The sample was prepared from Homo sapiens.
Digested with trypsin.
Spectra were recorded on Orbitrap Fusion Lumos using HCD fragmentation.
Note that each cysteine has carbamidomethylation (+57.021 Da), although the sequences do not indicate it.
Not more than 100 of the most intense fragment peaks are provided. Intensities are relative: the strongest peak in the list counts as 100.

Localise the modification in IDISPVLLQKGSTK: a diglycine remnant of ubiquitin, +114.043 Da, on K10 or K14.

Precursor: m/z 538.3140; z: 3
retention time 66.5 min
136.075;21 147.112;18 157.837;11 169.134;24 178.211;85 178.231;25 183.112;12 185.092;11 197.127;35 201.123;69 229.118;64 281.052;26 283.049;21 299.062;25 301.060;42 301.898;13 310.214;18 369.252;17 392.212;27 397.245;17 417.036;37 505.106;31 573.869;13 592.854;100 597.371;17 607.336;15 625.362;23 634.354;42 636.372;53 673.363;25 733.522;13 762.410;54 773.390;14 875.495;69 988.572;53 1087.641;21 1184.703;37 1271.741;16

Position of the modification: K10. Written out: IDISPVLLQK(+114.04)GSTK. K10 accounts for y1 at 147.112 and y4 at 392.212, which K14 cannot do.

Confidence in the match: near certain, 99%
Fragment annotation: 147.112 [y1], 169.134 [internal-PV-CO], 185.092 [internal-SP], 197.127 [internal-PV], 201.123 [a2], 229.118 [b2], 310.214 [internal-PVL], 392.212 [y4], 397.245 [internal-ISPV], 592.854 [y10 2+], 597.371 [internal-LLQK(+114.04)], 607.336 [b6-H2O], 625.362 [b6], 634.354 [y5], 636.372 [y11 2+], 762.410 [y6], 875.495 [y7], 988.572 [y8], 1087.641 [y9], 1184.703 [y10], 1271.741 [y11]